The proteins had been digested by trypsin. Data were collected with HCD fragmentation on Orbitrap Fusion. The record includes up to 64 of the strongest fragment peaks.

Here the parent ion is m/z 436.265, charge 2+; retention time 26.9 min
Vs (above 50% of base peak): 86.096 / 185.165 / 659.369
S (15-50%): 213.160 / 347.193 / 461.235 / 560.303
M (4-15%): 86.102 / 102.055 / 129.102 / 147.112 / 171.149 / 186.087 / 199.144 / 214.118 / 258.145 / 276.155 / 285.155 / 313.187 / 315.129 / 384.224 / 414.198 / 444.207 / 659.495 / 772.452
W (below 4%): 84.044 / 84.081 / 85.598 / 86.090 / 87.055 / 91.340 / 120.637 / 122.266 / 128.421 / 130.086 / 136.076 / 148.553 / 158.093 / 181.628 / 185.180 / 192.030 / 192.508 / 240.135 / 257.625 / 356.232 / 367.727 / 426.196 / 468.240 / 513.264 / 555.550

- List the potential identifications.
  VIVVNAEK (0.99)

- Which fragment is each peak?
  - Imm-E-H2O, 84.044
- Imm-K-NH3, 84.081
- Imm-L/I, 86.096
- Imm-N, 87.055
- Imm-E, 102.055
- y1-H2O, 129.102
- y1-NH3, 130.086
- y1, 147.112
- internal NA-CO, 158.093
- internal VV-CO, 171.149
- a2, 185.165
- internal NA, 186.087
- internal VV, 199.144
- b2, 213.160
- internal VN, 214.118
- y2-H2O, 258.145
- y2, 276.155
- internal VNA, 285.155
- internal VVN, 313.187
- internal NAE, 315.129
- y3, 347.193
- internal VVNA, 384.224
- internal VNAE, 414.198
- y4-NH3, 444.207
- y4, 461.235
- y5, 560.303
- y6, 659.369
- y7, 772.452